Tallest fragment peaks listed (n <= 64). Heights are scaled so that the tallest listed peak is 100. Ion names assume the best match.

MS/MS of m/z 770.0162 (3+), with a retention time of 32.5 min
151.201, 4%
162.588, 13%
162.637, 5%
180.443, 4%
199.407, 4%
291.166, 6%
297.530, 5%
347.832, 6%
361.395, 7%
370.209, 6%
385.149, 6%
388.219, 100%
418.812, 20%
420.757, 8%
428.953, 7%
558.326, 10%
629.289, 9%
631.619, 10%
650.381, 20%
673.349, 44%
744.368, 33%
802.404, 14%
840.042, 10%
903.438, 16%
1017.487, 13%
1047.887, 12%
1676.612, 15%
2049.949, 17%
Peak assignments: y(4) at 388.219, y(7) at 673.349, b(6) at 744.368, y(9) at 903.438, y(8) at 802.404, y(10) at 1017.487, y(6) at 558.326, y(4)-H2O at 370.209, y(3) at 291.166
Matches: {"NKEC(cam)LVSSSGNDNTEN(deam)GLPGSK": "90%"}
Modified residues: carbamidomethylation on C4 and deamidation on N16
Backbone bonds with an ion: 8 of 21
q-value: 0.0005
Source protein: Sodium channel, voltage-gated, type IV, beta a (scn4ba, A0A6P6QZ10)
Location: 202-223
Precursor neutral mass: 2307.027 Da

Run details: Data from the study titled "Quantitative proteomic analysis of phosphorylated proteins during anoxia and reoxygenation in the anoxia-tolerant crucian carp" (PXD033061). The sample was sourced from Carassius carassius. The sample: material: brain; extract: phosphopeptides (TiO2 enrichment). Digestion: trypsin. Instrument of acquisition: Q Exactive.